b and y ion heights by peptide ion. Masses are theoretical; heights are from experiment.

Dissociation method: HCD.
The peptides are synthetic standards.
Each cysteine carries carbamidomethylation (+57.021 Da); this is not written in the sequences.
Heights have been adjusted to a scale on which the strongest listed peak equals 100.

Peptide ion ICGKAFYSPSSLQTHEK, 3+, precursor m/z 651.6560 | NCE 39
147.113 60 y1+
274.122 38 b2+
276.155 27 y2+
331.143 13 b3+
413.214 100 y3+
459.238 8 b4+
513.764 14 y9++
514.262 99 y4+
530.276 17 b5+
642.321 38 y5+
677.344 13 b6+
720.353 8 b13++
755.405 26 y6+
839.406 8 b15++
840.407 13 b7+
840.423 13 y15++
842.437 52 y7+
929.469 71 y8+
1026.521 59 y9+
1113.553 19 y10+
1276.617 11 y11+

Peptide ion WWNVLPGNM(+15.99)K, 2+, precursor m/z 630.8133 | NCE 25
147.113 1 y1+
281.636 1 y5++
294.148 2 y2+
373.166 26 b2+
408.191 1 y3+
465.213 4 y4+
487.209 17 b3+
537.774 2 y9++
562.265 100 y5+
586.277 12 b4+
675.349 32 y6+
699.361 8 b5+
774.418 12 y7+
796.414 1 b6+
888.461 48 y8+
1074.540 7 y9+
1114.514 4 b9+

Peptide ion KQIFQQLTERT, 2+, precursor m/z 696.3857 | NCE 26
120.066 11 y1+
257.161 16 b2+
276.167 19 y2+
370.245 44 b3+
405.209 13 y3+
506.257 33 y4+
517.313 14 b4+
619.341 22 y5+
632.338 24 y10++
636.857 47 b10++
645.372 9 b5+
747.400 46 y6+
773.430 7 b6+
875.458 46 y7+
886.515 11 b7+
987.562 7 b8+
1022.527 100 y8+
1116.605 7 b9+
1135.611 100 y9+
1263.669 34 y10+

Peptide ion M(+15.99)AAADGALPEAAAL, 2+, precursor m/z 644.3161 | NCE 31
132.102 22 y1+
203.139 42 y2+
219.080 15 b2+
274.176 3 y3+
290.117 11 b3+
345.213 2 y4+
361.154 8 b4+
476.181 7 b5+
533.202 6 b6+
571.309 29 y6+
604.240 33 b7+
717.324 100 b8+
812.451 2 y9+
943.419 19 b10+
1014.456 8 b11+
1085.493 5 b12+
1156.530 2 b13+

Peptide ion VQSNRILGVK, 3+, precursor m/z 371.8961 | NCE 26
147.113 43 y1+
228.134 8 b2+
246.181 4 y2+
303.203 7 y3+
400.261 3 y7++
416.287 6 y4+
434.754 3 b8++
443.777 100 y8++
484.288 3 b9++
507.806 76 y9++
685.472 1 y6+
799.515 2 y7+
868.500 8 b8+
886.547 2 y8+

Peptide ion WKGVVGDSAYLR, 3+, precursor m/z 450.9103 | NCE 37
158.094 8 b2++
175.119 49 y1+
226.137 2 y3++
288.203 33 y2+
305.171 1 y5++
314.184 2 b6++
315.182 7 b2+
372.203 7 b3+
451.266 100 y3+
471.271 10 b4+
522.303 42 y4+
570.340 3 b5+
609.336 40 y5+
627.361 2 b6+
724.362 8 y6+
742.388 3 b7+
781.384 17 y7+
829.420 1 b8+
880.452 2 y8+
979.521 1 y9+
1036.542 1 y10+

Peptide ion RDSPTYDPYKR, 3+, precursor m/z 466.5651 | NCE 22
175.119 4 y1+
228.614 2 b4++
272.135 2 b2+
279.138 3 b5++
282.169 100 y4++
303.214 2 y2+
339.682 13 y5++
359.167 6 b3+
360.669 1 b6++
418.183 4 b7++
421.214 10 y6++
456.220 1 b4+
520.264 1 y8++
557.268 42 b5+
563.330 54 y4+
563.780 3 y9++
621.293 2 y10++
678.357 15 y5+
720.331 10 b6+
835.358 37 b7+
841.420 8 y6+
942.468 1 y7+
1095.474 1 b9+

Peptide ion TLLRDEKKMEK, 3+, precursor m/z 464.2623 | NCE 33
147.113 73 y1+
215.139 16 b2+
276.155 13 y2+
407.196 22 y3+
532.282 11 y8++
535.291 15 y4+
558.316 12 b9++
588.824 100 y9++
599.351 50 b5+
622.837 10 b10++
645.366 34 y10++
728.394 7 b6+
792.428 7 y6+
856.489 14 b7+

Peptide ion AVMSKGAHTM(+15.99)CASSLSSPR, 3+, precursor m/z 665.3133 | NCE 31
171.113 41 b2+
175.119 4 y1+
272.172 8 y2+
302.153 8 b3+
359.204 8 y3+
389.185 3 b4+
442.226 9 b9++
446.236 21 y4+
515.744 7 b10++
556.247 2 y10++
559.320 13 y5+
595.759 6 b11++
606.771 7 y11++
631.278 2 b12++
645.339 2 b7+
646.352 21 y6+
675.300 16 y12++
710.819 5 y13++
733.384 46 y7+
739.330 34 y14++
782.398 12 b8+
803.377 19 y15++
804.421 21 y8+
846.893 75 y16++
883.445 3 b9+
912.414 100 y17++
964.452 28 y9+
1111.487 8 y10+
1212.535 7 y11+

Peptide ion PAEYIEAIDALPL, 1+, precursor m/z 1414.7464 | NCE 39
132.102 1 y1+
169.097 45 b2+
229.155 3 y2+
298.140 100 b3+
461.203 54 b4+
574.287 10 b5+
703.330 7 b6+
774.367 4 b7+
1002.478 1 b9+